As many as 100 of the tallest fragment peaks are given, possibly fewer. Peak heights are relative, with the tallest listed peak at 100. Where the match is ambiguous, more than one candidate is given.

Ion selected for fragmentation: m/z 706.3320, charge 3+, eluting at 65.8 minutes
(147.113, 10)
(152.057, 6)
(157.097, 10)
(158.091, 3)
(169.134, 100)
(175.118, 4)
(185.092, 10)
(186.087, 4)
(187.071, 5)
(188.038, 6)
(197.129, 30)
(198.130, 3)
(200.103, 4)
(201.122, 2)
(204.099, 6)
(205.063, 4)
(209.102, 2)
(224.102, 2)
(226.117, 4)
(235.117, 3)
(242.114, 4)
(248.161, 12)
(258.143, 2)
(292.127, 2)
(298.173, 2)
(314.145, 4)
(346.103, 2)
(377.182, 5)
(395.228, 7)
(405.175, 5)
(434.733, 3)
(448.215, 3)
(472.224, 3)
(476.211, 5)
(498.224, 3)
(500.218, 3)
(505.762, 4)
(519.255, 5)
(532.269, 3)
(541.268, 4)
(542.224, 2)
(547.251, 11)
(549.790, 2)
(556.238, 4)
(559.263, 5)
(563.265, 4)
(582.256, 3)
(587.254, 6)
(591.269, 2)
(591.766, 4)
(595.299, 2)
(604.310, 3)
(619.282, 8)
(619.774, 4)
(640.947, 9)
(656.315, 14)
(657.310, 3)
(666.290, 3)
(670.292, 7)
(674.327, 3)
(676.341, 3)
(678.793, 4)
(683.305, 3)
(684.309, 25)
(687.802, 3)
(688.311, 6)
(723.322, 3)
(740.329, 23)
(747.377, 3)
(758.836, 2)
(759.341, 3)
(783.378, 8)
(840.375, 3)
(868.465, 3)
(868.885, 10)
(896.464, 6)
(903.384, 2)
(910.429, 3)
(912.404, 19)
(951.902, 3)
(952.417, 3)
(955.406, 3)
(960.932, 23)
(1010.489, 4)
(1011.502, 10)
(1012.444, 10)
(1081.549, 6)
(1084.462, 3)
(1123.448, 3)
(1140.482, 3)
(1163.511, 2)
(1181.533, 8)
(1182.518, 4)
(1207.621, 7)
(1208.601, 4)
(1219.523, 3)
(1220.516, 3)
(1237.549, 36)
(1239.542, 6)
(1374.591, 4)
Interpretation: no reliable match

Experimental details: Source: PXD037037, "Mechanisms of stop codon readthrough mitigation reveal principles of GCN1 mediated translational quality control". Species in the dataset: Caenorhabditis elegans and Homo sapiens. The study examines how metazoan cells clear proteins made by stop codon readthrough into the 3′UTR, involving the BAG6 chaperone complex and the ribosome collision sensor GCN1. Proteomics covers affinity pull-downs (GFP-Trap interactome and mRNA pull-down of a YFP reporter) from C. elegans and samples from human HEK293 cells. Peptides were generated by digestion with trypsin. Which instrument and fragmentation? Q Exactive HF and HCD.